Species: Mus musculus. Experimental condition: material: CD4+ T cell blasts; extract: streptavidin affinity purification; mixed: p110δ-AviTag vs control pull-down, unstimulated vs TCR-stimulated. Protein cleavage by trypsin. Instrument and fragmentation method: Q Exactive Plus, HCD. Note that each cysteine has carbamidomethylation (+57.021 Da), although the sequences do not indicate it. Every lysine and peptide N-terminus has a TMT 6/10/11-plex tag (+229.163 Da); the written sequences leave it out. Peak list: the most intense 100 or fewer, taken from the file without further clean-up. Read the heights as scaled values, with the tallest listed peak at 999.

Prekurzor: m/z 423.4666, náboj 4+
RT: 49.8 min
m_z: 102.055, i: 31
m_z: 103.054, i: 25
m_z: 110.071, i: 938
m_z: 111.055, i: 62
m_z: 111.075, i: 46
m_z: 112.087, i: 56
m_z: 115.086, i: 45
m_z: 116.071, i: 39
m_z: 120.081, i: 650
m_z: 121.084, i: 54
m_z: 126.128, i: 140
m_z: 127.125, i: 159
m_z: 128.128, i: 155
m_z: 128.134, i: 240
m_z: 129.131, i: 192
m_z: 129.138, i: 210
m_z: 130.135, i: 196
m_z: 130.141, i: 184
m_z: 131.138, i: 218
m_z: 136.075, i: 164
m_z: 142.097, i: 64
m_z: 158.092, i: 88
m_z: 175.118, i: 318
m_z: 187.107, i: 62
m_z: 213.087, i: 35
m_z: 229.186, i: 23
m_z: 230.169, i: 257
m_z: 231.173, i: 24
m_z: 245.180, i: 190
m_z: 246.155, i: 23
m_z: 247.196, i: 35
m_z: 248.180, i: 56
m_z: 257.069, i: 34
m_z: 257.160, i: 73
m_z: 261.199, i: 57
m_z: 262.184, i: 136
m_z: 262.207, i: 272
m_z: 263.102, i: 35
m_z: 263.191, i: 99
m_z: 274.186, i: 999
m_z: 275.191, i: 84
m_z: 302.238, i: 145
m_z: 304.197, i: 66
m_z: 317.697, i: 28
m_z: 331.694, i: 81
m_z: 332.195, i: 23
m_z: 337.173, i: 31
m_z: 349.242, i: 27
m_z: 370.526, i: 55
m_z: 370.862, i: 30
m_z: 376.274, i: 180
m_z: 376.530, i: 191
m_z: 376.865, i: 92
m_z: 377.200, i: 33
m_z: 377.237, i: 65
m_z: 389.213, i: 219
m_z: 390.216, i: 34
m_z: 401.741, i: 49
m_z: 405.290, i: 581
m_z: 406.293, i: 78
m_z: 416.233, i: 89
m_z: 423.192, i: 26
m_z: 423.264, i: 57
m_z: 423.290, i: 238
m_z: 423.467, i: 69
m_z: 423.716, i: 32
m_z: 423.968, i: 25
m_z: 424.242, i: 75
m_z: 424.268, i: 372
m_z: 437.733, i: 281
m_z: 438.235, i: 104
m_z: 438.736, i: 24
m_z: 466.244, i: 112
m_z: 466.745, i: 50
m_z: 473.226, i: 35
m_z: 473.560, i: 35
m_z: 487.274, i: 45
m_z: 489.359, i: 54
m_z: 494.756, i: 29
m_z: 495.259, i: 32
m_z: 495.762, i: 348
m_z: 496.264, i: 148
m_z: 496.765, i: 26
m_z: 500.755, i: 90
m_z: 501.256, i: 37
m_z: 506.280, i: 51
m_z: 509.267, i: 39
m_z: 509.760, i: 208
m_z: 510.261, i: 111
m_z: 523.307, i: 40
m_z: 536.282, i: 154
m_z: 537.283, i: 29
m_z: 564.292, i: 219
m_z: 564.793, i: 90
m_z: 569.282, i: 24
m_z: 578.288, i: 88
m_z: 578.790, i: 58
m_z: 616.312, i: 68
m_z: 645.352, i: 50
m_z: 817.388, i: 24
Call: FERPDGSHFDVR
ID confidence: 99%
Could also be: n/a
Formula: C72[13C]4H112N21[15N]O22; Mass error: -3.1 ppm; Matched intensity: 61%; Bonds covered: 10 of 11; Protein: Polymerase delta-interacting protein 2 (Poldip2, Q91VA6); Residues: 336-347; Order taken from the database: P4-D5
Annotated peaks:
102.055	imm. E
110.071	imm. H
111.075	imm. H M+1
112.087	imm. R-NH3
120.081	imm. F
121.084	imm. F M+1
126.128	tag reporter
127.125	tag reporter
128.128	tag reporter
128.134	tag reporter
129.131	tag reporter
129.138	tag reporter
130.135	tag reporter
130.141	tag reporter
131.138	tag reporter
158.092	y1-NH3
175.118	y1
213.087	PD internal
230.169	tag ion
231.173	tag ion M+1
257.160	y2-NH3
263.102	FD internal
274.186	y2
275.191	y2 M+1
331.694	b3²⁺
332.195	b3²⁺ M+1
337.173	y5²⁺
349.242	a1
377.237	b1
389.213	y3
390.216	y3 M+1
423.467	p⁴⁺
423.716	p⁴⁺ M+1
423.968	p⁴⁺ M+2
437.733	b5²⁺
438.235	b5²⁺ M+1
438.736	b5²⁺ M+2
466.244	b6²⁺
466.745	b6²⁺ M+1
473.226	b10³⁺
473.560	b10³⁺ M+1
500.755	b7-H2O²⁺
501.256	b7-H2O²⁺ M+1
506.280	b2
509.760	b7²⁺
510.261	b7²⁺ M+1
536.282	y4
537.283	y4 M+1
569.282	b8-H2O²⁺
578.288	b8²⁺
578.790	b8²⁺ M+1
645.352	b3-NH3
817.388	y7